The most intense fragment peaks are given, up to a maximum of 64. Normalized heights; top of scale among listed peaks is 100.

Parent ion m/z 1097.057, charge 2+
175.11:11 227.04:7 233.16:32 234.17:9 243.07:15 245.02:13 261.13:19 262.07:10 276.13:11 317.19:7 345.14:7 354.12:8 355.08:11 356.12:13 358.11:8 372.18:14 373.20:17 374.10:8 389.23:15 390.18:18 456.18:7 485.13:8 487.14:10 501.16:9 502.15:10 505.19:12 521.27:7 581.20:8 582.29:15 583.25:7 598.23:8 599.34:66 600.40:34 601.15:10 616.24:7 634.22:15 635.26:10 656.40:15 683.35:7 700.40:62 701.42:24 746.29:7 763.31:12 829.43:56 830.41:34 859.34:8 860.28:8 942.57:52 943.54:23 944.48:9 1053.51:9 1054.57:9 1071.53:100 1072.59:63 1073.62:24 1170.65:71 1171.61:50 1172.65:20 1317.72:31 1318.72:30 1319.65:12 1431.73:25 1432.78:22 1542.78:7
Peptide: FLEDEQNFVEIETPILTR (0.99)
Modified residues: none; Formula: C99H153N23O33; Calculated monoisotopic mass: 2192.1001 Da; Explained intensity: 76%; Bonds covered: 15 of 17; Protein match: Aspartate--tRNA(Asp/Asn) ligase (aspS, Q112K0); Protein's organism: Trichodesmium erythraeum; Measured neutral mass: 2192.099 Da; Order taken from the database: F1-L2, P14-I15
Peaks accounted for: 175.11 = y1 | 233.16 = a2 | 243.07 = b2-H2O | 261.13 = b2 | 276.13 = y2 | 372.18 = b3-H2O or y3-NH3 | 389.23 = y3 | 390.18 = b3 | 487.14 = b4-H2O | 505.19 = b4 | 582.29 = y5-NH3 | 583.25 = y5-NH3 M+1 | 599.34 = y5 | 600.40 = y5 M+1 | 616.24 = b5-H2O | 634.22 = b5 | 683.35 = y6-NH3 | 700.40 = y6 | 701.42 = y6 M+1 | 829.43 = y7 | 830.41 = y7 M+1 | 859.34 = b7-NH3 | 942.57 = y8 | 943.54 = y8 M+1 | 1053.51 = y9-H2O | 1054.57 = y9-NH3 | 1071.53 = y9 | 1072.59 = y9 M+1 | 1170.65 = y10 | 1171.61 = y10 M+1 | 1317.72 = y11 | 1318.72 = y11 M+1 | 1431.73 = y12 | 1432.78 = y12 M+1 | 1542.78 = y13-NH3

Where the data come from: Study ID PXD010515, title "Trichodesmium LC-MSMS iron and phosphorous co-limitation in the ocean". The analysed material came from Trichodesmium erythraeum IMS101. Sample conditions: strain: IMS101. Cleavage enzyme: trypsin. The mass spectrometer was Orbitrap Fusion. Fragment masses are of low resolution, good to about 0.5 m/z.